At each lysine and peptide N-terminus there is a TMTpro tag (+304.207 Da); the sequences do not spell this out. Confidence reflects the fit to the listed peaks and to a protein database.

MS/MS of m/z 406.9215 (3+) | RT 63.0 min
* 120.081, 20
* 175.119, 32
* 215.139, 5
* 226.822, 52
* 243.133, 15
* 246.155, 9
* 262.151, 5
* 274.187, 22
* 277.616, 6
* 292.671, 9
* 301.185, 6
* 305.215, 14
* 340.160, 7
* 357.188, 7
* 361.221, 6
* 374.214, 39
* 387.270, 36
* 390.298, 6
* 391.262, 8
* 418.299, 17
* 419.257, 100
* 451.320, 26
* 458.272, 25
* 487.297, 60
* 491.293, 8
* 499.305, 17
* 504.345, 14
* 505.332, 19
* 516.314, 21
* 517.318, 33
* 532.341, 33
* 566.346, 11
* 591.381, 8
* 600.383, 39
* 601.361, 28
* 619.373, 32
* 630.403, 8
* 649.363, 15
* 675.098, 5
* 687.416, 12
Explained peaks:
* 175.119 = y1
* 246.155 = y2
* 305.215 = tag ion
* 357.188 = y3-NH3
* 374.214 = y3
* 391.262 = a1
* 419.257 = b1
* 487.297 = y4
* 504.345 = a2
* 532.341 = b2
* 591.381 = a3
* 600.383 = y5
* 601.361 = b3-H2O
* 619.373 = b3
* 687.416 = y6
Peptide call: NLSLLQAR (prob. 99%)
Elemental formula: C47[13C]7H96N14[15N]2O15 | Theoretical neutral mass: 1217.7417 Da | Error: +0.8 ppm | Bonds covered: 7 of 7

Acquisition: Enzyme used for proteolysis: trypsin. Mass spectrometer: Orbitrap Fusion Lumos.